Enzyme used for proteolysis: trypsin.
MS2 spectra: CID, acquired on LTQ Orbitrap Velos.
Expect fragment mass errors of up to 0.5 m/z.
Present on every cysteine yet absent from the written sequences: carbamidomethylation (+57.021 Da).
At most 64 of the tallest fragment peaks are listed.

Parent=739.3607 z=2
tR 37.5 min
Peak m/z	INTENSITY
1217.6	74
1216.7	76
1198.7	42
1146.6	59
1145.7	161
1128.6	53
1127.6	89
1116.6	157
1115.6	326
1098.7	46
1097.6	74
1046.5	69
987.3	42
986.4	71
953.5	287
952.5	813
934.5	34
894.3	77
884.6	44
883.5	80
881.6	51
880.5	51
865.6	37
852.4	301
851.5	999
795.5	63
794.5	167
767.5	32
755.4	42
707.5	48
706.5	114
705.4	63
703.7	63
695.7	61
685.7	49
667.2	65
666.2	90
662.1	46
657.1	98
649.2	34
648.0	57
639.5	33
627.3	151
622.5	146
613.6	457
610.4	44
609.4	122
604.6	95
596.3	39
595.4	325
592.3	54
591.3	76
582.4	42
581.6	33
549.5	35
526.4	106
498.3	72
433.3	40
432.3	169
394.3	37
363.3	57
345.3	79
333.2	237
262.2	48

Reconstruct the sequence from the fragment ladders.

For the precursor at m/z 739.3607 in charge state 2+, the neutral mass is 1476.707 Da.

From a start of water plus a proton (19.018), the y ions read from the C-terminal end:
y2 262.2: +243.2 = a gap that may be D + K/Q, or E + N, or G + W, or R + S (this step gives no order)
y3 333.2: +71.0 = A
y4 432.3: +99.1 = V
y5 595.4: +163.1 = Y
y7 794.5: +199.1 = a gap that may be A + K/Q (this step gives no order)
y8 851.5: +57.0 = G
y9 952.5: +101.0 = T
y10 1115.6: +163.1 = Y
From the last y ion to the whole peptide (MH+): 362.1 = a gap, left open

b series read N-terminus first; origin at a proton (1.007):
b? 363.3: +362.3 = a gap, left open
b? 526.4: +163.1 = Y
b? 627.3: +100.9 = T
b? 755.4: +128.1 = a gap that may be K/Q, or A + G (this step gives no order)
b? 883.5: +128.1 = K/Q
b? 1046.5: +163.0 = Y
b? 1145.7: +99.2 = V
b? 1216.7: +71.0 = A
The last b ion falls 243.0 short of MH+ minus water, which corresponds to a gap that may be D + K/Q, or E + N, or G + W, or R + S (this step gives no order)

Across the two ladders, b 755.4 to the complement of y 794.5: 71.2 = A

Putting the steps together: [362.3]YTGA(K/Q)YVA[243.2]. This is not a full sequence.

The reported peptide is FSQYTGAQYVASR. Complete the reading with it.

362.3 Da is FSQ, whose residues add up to 362.159.
243.2 Da is SR, whose residues add up to 243.133.
Peptide mass: 1476.700 Da (calculated).

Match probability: 0.99
Ions assigned: {"851.5": "y8", "952.5": "y9", "613.6": "y11-H2O^2", "1115.6": "y10", "595.4": "y5", "852.4": "y8 isotope", "953.5": "y9 isotope", "333.2": "y3", "432.3": "y4", "794.5": "y7", "1145.7": "b10", "1116.6": "y10 isotope", "627.3": "b5", "622.5": "y11^2", "609.4": "b5-H2O", "526.4": "b4", "657.1": "y12-H2O^2", "666.2": "y12^2 or b6-H2O", "1127.6": "b10-H2O", "883.5": "b8", "345.3": "b3-H2O", "1216.7": "b11", "1097.6": "y10-H2O", "498.3": "a4", "1046.5": "b9", "705.4": "y6-H2O", "795.5": "y7 isotope", "1146.6": "b10 isotope", "363.3": "b3", "262.2": "y2", "1098.7": "y10-H2O isotope", "884.6": "b8 isotope", "1198.7": "b11-H2O", "755.4": "b7", "433.3": "y4 isotope", "596.3": "y5 isotope", "934.5": "y9-H2O"}